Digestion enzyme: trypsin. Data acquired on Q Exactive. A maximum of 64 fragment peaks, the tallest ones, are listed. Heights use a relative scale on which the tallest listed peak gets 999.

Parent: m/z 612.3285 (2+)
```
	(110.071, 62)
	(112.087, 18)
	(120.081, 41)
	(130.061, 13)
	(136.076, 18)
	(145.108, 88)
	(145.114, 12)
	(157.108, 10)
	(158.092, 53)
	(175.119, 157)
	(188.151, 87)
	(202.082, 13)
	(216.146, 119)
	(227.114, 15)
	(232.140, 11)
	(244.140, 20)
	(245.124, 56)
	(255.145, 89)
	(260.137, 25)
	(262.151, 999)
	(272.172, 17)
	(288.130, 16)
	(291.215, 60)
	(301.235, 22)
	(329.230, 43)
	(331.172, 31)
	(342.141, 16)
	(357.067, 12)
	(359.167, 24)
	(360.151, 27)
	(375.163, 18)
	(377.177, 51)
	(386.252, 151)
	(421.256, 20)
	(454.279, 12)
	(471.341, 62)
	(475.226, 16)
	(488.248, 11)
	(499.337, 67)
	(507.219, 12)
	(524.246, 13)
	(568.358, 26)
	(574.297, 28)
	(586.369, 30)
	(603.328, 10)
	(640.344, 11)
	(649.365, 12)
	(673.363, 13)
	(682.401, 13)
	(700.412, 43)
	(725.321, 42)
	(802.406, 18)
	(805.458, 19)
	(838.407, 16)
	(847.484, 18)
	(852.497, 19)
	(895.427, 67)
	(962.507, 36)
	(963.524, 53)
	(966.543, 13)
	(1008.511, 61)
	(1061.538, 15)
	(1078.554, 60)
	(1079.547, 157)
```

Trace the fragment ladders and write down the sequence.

The precursor appears at m/z 612.3285 with charge 2+; its neutral mass is 1222.642 Da.

y ladder from the C-terminus, baseline water + proton = 19.018:
y1 175.119: +156.101 = R
y2 262.151: +87.032 = S
y3 377.177: +115.026 = perhaps D
y4 524.246: +147.069 = F
y6 725.321: +201.075 = a gap that may be N + S (this step gives no order)
y7 838.407: +113.086 = L/I
y8 895.427: +57.020 = G
y9 1008.511: +113.084 = L/I
MH+ minus the last y ion: 215.14 = A with the terminal +144.10

From a start of one proton (1.007), the b ions read from the N-terminal end:
b1 216.146: +215.139 = A with the terminal +144.10
b2 329.230: +113.084 = L/I
b3 386.252: +57.022 = G
b4 499.337: +113.085 = L/I
b5 586.369: +87.032 = S
b6 700.412: +114.043 = N
b7 847.484: +147.072 = F
b8 962.507: +115.023 = perhaps D
Last b ion to whole peptide (MH+, less water): 243.13 = a gap that may be R + S (this step gives no order)

Combined: [iTRAQ4plex]-ALGLSNF[115.023 Da]SR. These steps give only the mass of each gap. Any L could be I.

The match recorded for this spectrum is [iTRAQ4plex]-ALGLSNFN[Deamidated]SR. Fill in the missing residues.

N[Deamidated] accounts for the 115.023 gap (calc. 115.027).
Peptide mass: 1222.643 Da (calculated).

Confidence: 99%
Matched peaks: 175.12 -> y1+; 262.15 -> y2+; 377.18 -> y3+; 524.25 -> y4+; 725.32 -> y6+; 838.41 -> y7+; 895.43 -> y8+; 1008.51 -> y9+; 216.15 -> b1+; 329.23 -> b2+; 386.25 -> b3+; 499.34 -> b4+; 586.37 -> b5+; 700.41 -> b6+; 847.48 -> b7+; 962.51 -> b8+; 157.11 -> y1-H2O+; 158.09 -> y1-NH3+; 244.14 -> y2-H2O+; 245.12 -> y2-NH3+; 359.17 -> y3-H2O+; 360.15 -> y3-NH3+; 507.22 -> y4-NH3+; 568.36 -> b5-H2O+; 682.40 -> b6-H2O+; 188.15 -> a1+; 301.24 -> a2+; 471.34 -> a4+; 603.33 -> parent-H2O++; 202.08 -> internal SN; 112.09 -> imm R-NH3; 120.08 -> imm F; 145.11 -> tag ion